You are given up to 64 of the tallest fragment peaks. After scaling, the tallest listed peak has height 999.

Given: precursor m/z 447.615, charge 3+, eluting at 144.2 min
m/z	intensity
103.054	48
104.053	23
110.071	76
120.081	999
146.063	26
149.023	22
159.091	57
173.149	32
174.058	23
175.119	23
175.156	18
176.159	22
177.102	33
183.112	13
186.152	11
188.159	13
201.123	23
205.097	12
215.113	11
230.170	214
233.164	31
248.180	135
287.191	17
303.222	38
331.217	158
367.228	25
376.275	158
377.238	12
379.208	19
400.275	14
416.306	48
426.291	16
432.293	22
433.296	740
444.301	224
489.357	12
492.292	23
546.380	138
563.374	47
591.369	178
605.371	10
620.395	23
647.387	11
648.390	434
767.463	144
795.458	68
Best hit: [TMT6plex]-TLFGFLGK[TMT6plex] [very high]
Explained intensity: 83%
Bond coverage: 7 of 7
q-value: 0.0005
Neutral mass: 1339.823 Da
Order taken from the database: none
Peak identities: y1 +K[TMT6plex] (376.275) | y2 +G (433.296) | y3 +L (546.380) | b1 +[TMT6plex]-T (331.217) | b2 +L (444.301) | b3 +F (591.369) | b4 +G (648.390) | b5 +F (795.458) | y5-NH3^2 (367.228) | b2-H2O (426.291) | a1 (303.222) | a2 (416.306) | a3 (563.374) | a4 (620.395) | a5 (767.463) | internal FG-CO (177.102) | internal FG (205.097) | imm. F (120.081) | cleaved tag (230.170)

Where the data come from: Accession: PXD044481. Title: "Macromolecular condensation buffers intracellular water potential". Species of origin: Mus musculus. Sample details: material: primary lung fibroblasts; tmt channels: control, hypoosmotic, hyperosmotic, low temperature, high temperature (duplicates) mixed in one run. Protease used: trypsin. Spectra were acquired by HCD fragmentation; the instrument was Q Exactive.